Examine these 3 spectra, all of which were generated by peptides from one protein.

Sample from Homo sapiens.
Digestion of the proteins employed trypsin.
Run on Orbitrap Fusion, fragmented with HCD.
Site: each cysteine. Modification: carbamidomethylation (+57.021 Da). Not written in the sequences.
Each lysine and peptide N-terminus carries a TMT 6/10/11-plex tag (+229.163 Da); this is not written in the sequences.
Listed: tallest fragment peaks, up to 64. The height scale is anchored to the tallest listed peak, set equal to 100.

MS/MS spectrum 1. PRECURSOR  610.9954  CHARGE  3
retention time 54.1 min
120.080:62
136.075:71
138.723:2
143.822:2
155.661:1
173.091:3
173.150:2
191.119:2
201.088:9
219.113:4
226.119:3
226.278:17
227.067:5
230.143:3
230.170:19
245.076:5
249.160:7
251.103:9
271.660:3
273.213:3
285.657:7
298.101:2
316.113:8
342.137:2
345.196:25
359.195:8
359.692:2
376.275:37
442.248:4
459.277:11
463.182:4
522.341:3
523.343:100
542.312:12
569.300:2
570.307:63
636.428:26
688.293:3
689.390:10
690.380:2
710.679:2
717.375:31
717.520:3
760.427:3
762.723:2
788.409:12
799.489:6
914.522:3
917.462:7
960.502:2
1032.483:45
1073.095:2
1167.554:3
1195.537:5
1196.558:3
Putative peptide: DPQFAEDYIFK
Posterior probability: 99%
Interpreted peaks:
m/z 120.080: Imm-F
m/z 136.075: Imm-Y
m/z 173.091: int. AE-CO
m/z 191.119: int. FA-CO
m/z 201.088: int. AE
m/z 219.113: int. FA
m/z 226.119: int. PQ
m/z 227.067: int. ED-H2O
m/z 230.170: tag ion
m/z 245.076: int. ED
m/z 298.101: int. AED-H2O
m/z 316.113: int. AED
m/z 345.196: b1
m/z 376.275: y1
m/z 442.248: b2
m/z 463.182: int. FAED
m/z 523.343: y2
m/z 542.312: a3
m/z 570.307: b3
m/z 636.428: y3
m/z 688.293: int. PQFAED
m/z 717.375: b4
m/z 788.409: b5
m/z 799.489: y4
m/z 914.522: y5
m/z 917.462: b6
m/z 1032.483: b7
m/z 1167.554: a8
m/z 1195.537: b8

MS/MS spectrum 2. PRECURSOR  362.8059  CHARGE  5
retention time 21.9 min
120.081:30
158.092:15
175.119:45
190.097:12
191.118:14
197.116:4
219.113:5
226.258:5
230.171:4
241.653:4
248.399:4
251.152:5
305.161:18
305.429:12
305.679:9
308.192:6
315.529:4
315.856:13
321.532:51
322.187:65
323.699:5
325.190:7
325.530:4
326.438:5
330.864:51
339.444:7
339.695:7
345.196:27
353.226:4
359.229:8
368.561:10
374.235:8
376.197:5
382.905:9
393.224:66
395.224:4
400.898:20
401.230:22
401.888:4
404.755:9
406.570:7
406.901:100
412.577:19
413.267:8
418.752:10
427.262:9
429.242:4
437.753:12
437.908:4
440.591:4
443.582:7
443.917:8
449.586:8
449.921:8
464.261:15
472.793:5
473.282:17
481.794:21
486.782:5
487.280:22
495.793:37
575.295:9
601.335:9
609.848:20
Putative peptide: DRRPVHLDQAAFR
Posterior probability: 99%
Interpreted peaks:
m/z 120.081: Imm-F
m/z 158.092: y1-NH3
m/z 175.119: y1
m/z 191.118: int. AF-CO
m/z 197.116: y3++
m/z 219.113: int. AF
m/z 230.171: tag ion
m/z 251.152: b2++
m/z 305.161: y2-NH3
m/z 322.187: y2
m/z 330.864: b6+++
m/z 345.196: b1
m/z 353.226: int. RPV
m/z 368.561: b7+++
m/z 376.197: y3-NH3
m/z 393.224: y3
m/z 406.901: b8+++
m/z 418.752: b5-NH3++
m/z 427.262: b5++
m/z 449.586: b9+++
m/z 449.921: b9+++ iso1
m/z 464.261: y4
m/z 486.782: b6-H2O++
m/z 487.280: b6-NH3++
m/z 495.793: b6++
m/z 575.295: y5-NH3
m/z 601.335: b8-NH3++
m/z 609.848: b8++

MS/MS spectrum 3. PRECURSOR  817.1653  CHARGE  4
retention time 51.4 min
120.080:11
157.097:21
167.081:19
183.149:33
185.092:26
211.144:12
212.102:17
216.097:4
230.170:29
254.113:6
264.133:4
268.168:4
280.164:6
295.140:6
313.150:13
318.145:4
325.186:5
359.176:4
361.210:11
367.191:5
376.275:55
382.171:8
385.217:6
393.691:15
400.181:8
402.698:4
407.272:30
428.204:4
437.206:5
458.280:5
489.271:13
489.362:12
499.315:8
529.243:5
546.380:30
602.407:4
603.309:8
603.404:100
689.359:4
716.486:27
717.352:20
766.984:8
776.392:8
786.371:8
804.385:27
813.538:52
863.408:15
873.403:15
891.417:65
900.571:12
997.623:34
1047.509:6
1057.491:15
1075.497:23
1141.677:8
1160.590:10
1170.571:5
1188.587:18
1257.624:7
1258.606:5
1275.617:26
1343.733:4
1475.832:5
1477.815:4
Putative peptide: MQNNSSPSISPNTSFTSDGSPSPLGGIK
Posterior probability: 99%
Interpreted peaks:
m/z 120.080: Imm-F
m/z 157.097: int. SP-CO
m/z 167.081: int. SP-H2O
m/z 183.149: int. PL-CO
m/z 185.092: int. SP
m/z 211.144: int. PL
m/z 212.102: int. PN
m/z 216.097: int. NT
m/z 230.170: tag ion
m/z 268.168: int. PLG
m/z 295.140: int. PNT-H2O
m/z 313.150: int. PNT
m/z 325.186: int. PLGG
m/z 361.210: b1
m/z 376.275: y1
m/z 400.181: int. SPNT
m/z 407.272: y6++
m/z 489.271: b2
m/z 489.362: y2
m/z 499.315: y8++
m/z 546.380: y3
m/z 603.309: b3
m/z 603.404: y4
m/z 689.359: a4
m/z 716.486: y5
m/z 717.352: b4
m/z 776.392: a5
m/z 786.371: b5-H2O
m/z 804.385: b5
m/z 813.538: y6
m/z 873.403: b6-H2O
m/z 891.417: b6
m/z 900.571: y7
m/z 997.623: y8
m/z 1047.509: a8
m/z 1057.491: b8-H2O
m/z 1075.497: b8
m/z 1141.677: y10
m/z 1160.590: a9
m/z 1170.571: b9-H2O
m/z 1188.587: b9
m/z 1275.617: b10
m/z 1343.733: y12

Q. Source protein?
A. 5'-3' exoribonuclease 2 (XRN2, Q9H0D6).

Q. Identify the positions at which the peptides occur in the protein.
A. MQNNSSPSISPNTSFTSDGSPSPLGGIK (466-493), DPQFAEDYIFK (757-767), DRRPVHLDQAAFR (804-816).

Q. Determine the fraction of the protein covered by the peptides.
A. 52 of 950 residues (5%).